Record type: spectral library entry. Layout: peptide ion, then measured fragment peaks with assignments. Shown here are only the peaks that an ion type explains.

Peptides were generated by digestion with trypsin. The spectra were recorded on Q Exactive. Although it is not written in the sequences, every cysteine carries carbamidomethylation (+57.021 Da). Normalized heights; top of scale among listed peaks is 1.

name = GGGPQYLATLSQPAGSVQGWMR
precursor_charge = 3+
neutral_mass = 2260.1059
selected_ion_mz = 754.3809
m/z|I(rel)|Ion
159.091|0.277|immonium W
175.118|0.301|y1
216.096|0.096|internal AGS
226.118|0.303|internal PAG
283.140|0.135|internal GPQ
306.158|0.084|y2
544.763|0.136|y10++
549.259|0.115|y4
560.236|0.154|b6
673.341|0.317|b7
677.313|0.287|y5
744.370|0.122|b8
776.393|0.133|y6
920.429|0.523|y8
991.472|0.313|y9
1088.521|1.000|y10
Posterior probability: 0.90